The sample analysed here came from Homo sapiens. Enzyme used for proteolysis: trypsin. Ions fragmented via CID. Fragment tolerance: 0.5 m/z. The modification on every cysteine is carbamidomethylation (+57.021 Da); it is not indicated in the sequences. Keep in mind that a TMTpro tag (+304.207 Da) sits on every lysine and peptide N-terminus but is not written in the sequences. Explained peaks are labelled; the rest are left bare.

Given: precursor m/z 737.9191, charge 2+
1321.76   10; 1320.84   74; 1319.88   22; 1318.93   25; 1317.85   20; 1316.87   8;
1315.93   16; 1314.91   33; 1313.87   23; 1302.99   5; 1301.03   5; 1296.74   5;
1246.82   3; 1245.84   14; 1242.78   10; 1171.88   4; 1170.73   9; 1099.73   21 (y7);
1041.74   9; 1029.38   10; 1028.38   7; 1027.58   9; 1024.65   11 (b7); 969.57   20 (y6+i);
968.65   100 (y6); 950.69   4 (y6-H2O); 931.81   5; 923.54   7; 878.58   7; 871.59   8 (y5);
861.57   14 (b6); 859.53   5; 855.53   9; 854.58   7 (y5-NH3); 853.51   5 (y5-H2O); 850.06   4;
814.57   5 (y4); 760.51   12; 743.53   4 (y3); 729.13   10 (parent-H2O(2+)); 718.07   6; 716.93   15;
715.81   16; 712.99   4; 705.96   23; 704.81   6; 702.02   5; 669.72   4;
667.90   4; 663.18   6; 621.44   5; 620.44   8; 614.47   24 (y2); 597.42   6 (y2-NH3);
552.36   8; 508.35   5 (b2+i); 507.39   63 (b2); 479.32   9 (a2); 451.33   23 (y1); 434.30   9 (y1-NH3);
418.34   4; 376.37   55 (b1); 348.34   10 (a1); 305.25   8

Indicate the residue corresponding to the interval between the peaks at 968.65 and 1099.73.
For a gap of 131.08, the match is methionine (M), with residue mass 131.04.

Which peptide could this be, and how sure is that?
AMPGAEYK
Probability correct: 99%
Next best: none

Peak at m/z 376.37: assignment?
That's b1 at m/z 376.37, in other words the first residue (A), charge 1+.

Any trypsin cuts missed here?
No, none.

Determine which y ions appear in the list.
y1, y2, y3, y4, y5, y6 and y7.